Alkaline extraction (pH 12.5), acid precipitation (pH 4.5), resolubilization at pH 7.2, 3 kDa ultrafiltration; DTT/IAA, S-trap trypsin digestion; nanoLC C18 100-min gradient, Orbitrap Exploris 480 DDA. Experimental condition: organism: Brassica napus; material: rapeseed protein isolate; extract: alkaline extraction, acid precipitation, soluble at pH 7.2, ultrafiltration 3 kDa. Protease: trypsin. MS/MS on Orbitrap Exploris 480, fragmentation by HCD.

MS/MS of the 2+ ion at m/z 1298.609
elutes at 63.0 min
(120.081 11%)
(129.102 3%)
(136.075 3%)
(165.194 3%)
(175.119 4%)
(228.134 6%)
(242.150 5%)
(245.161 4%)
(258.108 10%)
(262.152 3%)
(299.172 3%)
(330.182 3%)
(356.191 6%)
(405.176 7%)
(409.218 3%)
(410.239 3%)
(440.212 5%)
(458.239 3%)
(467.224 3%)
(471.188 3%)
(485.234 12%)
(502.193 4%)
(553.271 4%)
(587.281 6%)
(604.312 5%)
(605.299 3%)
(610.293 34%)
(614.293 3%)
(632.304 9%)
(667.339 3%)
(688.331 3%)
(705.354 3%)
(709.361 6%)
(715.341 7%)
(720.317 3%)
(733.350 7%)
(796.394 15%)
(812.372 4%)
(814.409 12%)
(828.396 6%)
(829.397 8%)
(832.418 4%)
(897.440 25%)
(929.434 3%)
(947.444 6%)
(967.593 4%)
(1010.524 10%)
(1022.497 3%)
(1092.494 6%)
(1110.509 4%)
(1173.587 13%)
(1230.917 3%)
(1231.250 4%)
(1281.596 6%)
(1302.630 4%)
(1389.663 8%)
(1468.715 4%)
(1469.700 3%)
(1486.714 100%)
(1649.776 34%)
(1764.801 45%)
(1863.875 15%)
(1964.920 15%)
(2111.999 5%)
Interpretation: GGIQEFTVDYPSEYITSVGGSFSR (confidence 99%)
Monoisotopic mass: 2595.2129 Da; Cleavages seen: 20 of 23; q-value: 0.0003; Order taken from the database: G1-I3, G20-S21
Fragment annotation:
(120.081 11%) [imm(F)]
(129.102 3%) [unknown]
(136.075 3%) [imm(Y)]
(165.194 3%) [unknown]
(175.119 4%) [y_1]
(228.134 6%) [b_3]
(242.150 5%) [internal IQ]
(245.161 4%) [unknown]
(258.108 10%) [internal QE]
(262.152 3%) [y_2]
(299.172 3%) [internal GIQ]
(330.182 3%) [unknown]
(356.191 6%) [b_4]
(405.176 7%) [internal QEF]
(409.218 3%) [y_3]
(410.239 3%) [unknown]
(440.212 5%) [unknown]
(458.239 3%) [unknown]
(467.224 3%) [b_5-H2O]
(471.188 3%) [unknown]
(485.234 12%) [b_5]
(502.193 4%) [unknown]
(553.271 4%) [y_5]
(587.281 6%) [unknown]
(604.312 5%) [unknown]
(605.299 3%) [unknown]
(610.293 34%) [y_6]
(614.293 3%) [b_6-H2O]
(632.304 9%) [b_6]
(667.339 3%) [unknown]
(688.331 3%) [unknown]
(705.354 3%) [a_7]
(709.361 6%) [y_7]
(715.341 7%) [b_7-H2O]
(720.317 3%) [unknown]
(733.350 7%) [b_7]
(796.394 15%) [y_8]
(812.372 4%) [unknown]
(814.409 12%) [b_8-H2O]
(828.396 6%) [unknown]
(829.397 8%) [unknown]
(832.418 4%) [b_8]
(897.440 25%) [y_9]
(929.434 3%) [b_9-H2O]
(947.444 6%) [b_9]
(967.593 4%) [unknown]
(1010.524 10%) [y_10]
(1022.497 3%) [unknown]
(1092.494 6%) [b_10-H2O]
(1110.509 4%) [b_10]
(1173.587 13%) [y_11]
(1230.917 3%) [unknown]
(1231.250 4%) [unknown]
(1281.596 6%) [unknown]
(1302.630 4%) [y_12]
(1389.663 8%) [y_13]
(1468.715 4%) [y_14-H2O]
(1469.700 3%) [y_14-NH3]
(1486.714 100%) [y_14]
(1649.776 34%) [y_15]
(1764.801 45%) [y_16]
(1863.875 15%) [y_17]
(1964.920 15%) [y_18]
(2111.999 5%) [y_19]